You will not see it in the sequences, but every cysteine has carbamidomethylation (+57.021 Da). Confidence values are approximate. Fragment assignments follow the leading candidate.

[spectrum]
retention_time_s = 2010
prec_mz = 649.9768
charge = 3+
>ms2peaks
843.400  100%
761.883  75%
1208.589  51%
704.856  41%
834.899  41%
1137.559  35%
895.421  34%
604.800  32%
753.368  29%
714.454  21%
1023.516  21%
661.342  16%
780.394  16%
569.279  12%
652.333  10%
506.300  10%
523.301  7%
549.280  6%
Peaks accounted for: 652.333 (y5) | 780.394 (y6) | 895.421 (y7) | 1023.516 (y8) | 1137.559 (y9) | 569.279 (y9++) | 1208.589 (y10) | 604.800 (y10++) | 661.342 (y11++) | 704.856 (y12++) | 761.883 (y13++) | 843.400 (y14++) | 753.368 (y13-NH3++) | 834.899 (y14-NH3++)
Peptide: DFYNSLANKDQEQFTK (confidence 0.99)
Formula: C86H126N22O30
Calculated mass: 1946.9010 Da
Share of listed intensity explained: 92%
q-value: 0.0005
Observed mass: 1946.909 Da

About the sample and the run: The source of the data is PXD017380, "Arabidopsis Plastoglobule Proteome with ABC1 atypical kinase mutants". The specimen is from Arabidopsis thaliana. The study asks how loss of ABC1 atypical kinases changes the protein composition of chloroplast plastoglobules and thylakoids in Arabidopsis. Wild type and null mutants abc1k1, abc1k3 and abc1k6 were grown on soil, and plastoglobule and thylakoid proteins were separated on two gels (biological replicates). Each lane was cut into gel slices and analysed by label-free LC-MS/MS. The sample: strain: Col-0; time: 2.5 weeks growth; medium: soil, 16 hour photoperiod. Proteolysis: trypsin. Instrument = Q Exactive.